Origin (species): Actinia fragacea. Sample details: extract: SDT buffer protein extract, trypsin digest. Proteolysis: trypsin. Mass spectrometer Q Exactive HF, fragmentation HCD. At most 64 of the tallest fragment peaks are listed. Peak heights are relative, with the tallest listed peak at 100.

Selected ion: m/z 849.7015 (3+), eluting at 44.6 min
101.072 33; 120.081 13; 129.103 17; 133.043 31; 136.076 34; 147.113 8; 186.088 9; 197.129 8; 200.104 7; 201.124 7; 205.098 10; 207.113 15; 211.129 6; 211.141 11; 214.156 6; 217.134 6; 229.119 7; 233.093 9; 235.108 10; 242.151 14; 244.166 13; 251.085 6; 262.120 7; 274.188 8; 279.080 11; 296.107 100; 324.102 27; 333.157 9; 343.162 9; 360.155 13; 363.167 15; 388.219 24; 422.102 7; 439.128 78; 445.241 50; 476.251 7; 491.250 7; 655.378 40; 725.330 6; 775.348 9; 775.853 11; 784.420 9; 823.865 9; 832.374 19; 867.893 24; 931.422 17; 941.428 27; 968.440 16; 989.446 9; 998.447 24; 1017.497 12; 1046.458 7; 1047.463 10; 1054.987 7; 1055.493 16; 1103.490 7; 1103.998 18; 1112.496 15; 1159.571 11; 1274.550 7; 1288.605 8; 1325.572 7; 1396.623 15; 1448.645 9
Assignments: y(1)+ 147.113, y(4)+ 388.219, y(5)+ 445.241, y(7)+ 655.378, y(8)+ 784.420, y(11)+ 1159.571, y(12)+ 1288.605, y(13)+ 1448.645, y(14)++ 775.348, y(15)++ 832.374, y(16)++ 867.893, y(17)++ 941.428, y(18)++ 998.447, y(19)++ 1054.987, y(20)++ 1112.496, b(2)+ 324.102, b(3)+ 439.128, y(1)-H2O+ 129.103, y(15)-NH3++ 823.865, y(18)-H2O++ 989.446, y(20)-H2O++ 1103.490, y(20)-NH3++ 1103.998, a(1)+ 133.043, a(2)+ 296.107, internal AN 186.088, internal DL-CO 201.124, internal DL 229.119, internal NF 262.120, internal NFA 333.157, internal DLN 343.162, imm F 120.081, imm Y 136.076, y(14)++ isotope 775.853, y(19)++ isotope 1055.493
Ranked matches:
- C[Carbamidomethyl]YDLNFANTC[Carbamidomethyl]ESC[Carbamidomethyl]KEPIGPGSK - secure, 99%
Calculated mass: 2546.0876 Da
Error: -1.9 ppm
Explained intensity: 69%
Bonds covered: 15 of 21
Neutral mass: 2546.083 Da